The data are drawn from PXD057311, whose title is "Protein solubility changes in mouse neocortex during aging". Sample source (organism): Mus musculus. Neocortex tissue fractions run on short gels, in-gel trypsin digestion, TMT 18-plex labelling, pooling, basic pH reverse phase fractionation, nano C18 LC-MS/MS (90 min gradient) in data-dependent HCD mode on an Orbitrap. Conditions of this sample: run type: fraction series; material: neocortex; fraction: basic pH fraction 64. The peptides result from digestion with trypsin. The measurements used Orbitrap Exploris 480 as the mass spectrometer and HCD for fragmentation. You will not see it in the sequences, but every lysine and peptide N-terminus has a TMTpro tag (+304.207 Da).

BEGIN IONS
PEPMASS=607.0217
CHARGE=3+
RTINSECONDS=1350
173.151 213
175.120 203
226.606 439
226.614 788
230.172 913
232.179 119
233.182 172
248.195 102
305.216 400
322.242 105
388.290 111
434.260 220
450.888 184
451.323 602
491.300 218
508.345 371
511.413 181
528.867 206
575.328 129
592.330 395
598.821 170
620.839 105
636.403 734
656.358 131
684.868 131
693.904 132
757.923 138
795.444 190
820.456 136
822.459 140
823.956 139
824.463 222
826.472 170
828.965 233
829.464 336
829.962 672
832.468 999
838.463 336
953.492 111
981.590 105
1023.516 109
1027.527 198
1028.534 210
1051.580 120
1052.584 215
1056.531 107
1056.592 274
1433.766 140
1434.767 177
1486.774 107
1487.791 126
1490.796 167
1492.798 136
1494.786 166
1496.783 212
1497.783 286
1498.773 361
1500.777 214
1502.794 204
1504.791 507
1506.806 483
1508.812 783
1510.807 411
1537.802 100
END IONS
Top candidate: EKDSDGAGK
Match probability: 99%
Could also be: none
Modifications: only the fixed ones
Calculated mass: 1818.0305 Da
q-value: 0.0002
Stretches of unproven order: S4-D5
Ions assigned: 305.216 [intact tag], 434.260 [b1+], 451.323 [y1+], 491.300 [b3++], 508.345 [y2+], 592.330 [b5++], 620.839 [b6++], 636.403 [y4+], 656.358 [b7++], 684.868 [b8++], 820.456 [y6-H2O+], 838.463 [y6+], 953.492 [y7+], 981.590 [b3+]